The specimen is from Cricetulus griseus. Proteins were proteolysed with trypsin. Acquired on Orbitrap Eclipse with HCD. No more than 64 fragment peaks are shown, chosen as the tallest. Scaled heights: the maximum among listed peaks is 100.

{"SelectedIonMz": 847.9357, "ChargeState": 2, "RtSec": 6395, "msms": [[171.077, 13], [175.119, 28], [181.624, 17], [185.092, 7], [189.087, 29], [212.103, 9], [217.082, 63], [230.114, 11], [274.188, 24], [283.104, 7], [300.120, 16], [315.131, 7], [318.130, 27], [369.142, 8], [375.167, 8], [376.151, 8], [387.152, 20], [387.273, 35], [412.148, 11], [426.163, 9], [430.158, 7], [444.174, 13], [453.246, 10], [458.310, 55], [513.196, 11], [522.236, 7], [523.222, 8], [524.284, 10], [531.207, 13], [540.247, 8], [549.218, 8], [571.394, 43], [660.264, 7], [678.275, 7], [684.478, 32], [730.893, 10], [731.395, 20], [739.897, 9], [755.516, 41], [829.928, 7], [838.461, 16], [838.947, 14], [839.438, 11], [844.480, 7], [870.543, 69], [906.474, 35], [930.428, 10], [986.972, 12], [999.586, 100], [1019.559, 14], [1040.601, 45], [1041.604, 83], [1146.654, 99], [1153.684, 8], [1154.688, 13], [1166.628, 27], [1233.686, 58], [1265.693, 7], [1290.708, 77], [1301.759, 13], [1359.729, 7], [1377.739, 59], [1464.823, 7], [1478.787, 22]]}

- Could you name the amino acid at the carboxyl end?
  Arginine, written R.

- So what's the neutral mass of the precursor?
  The value is 1693.857 Da, the product of (m/z − 1.00728) and 2.

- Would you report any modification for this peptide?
  Negative.

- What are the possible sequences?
  SETSGSFEDALLAIVR
Match confidence: almost certain

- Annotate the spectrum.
  999.586 is y9 | 1146.654 is y10 | 1290.708 is y12 | 870.543 is y8 | 217.082 is b2 | 1377.739 is y13 | 1233.686 is y11 | 458.310 is y4 | 571.394 is y5 | 755.516 is y7 | 387.273 is y3 | 684.478 is y6 | 189.087 is a2 | 175.119 is y1 | 318.130 is b3 | 274.188 is y2 | 1478.787 is y14 | 387.152 is b4-18 | 300.120 is b3-18 | 444.174 is b5-18 | 531.207 is b6-18 | 730.893 is y14-18^2 | 739.897 is y14^2 | 549.218 is b6 | 678.275 is b7-18 | 1359.729 is y13-18

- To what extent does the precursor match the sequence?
  The calculated m/z comes out at 847.9334, for an error of +2.7 ppm.